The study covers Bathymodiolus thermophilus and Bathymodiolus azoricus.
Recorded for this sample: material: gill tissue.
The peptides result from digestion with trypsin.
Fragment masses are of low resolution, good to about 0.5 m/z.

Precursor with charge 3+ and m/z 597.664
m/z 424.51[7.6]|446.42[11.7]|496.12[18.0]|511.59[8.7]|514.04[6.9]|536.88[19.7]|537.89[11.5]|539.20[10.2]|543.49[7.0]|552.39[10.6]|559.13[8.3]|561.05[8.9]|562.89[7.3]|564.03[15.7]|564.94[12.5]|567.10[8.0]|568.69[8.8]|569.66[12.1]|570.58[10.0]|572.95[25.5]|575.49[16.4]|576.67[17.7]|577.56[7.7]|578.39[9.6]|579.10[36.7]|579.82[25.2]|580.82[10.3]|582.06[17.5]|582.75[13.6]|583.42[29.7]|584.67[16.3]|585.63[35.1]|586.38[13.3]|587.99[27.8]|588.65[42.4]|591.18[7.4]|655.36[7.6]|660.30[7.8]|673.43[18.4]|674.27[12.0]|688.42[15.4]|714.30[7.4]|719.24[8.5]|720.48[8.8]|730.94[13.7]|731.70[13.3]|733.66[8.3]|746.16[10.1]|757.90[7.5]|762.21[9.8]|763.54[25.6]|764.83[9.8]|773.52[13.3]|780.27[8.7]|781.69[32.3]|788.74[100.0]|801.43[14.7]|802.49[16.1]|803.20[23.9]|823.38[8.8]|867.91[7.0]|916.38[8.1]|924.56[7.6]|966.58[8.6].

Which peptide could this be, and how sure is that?
SKDDTSKLDLLESLVK, probability 99%

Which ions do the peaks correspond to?
y4+ (446.42), y5+ +E (575.49), y6+ +L (688.42), y7+ +L (801.43), y8+ +D (916.38), y10++ +KL (579.10), y13++ +DTS (730.94), y14++ +D (788.74), b7+ (762.21), b10++ +LDL (552.39), b14++ (773.52), y12++ or b12++ (673.43)

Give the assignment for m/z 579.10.
The annotation at m/z 579.10 is y10++, which stands for the last 10 residues (KLDLLESLVK), charge 2+.

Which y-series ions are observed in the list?
y4, y5, y6, y7, y8, y10, y13 and y14.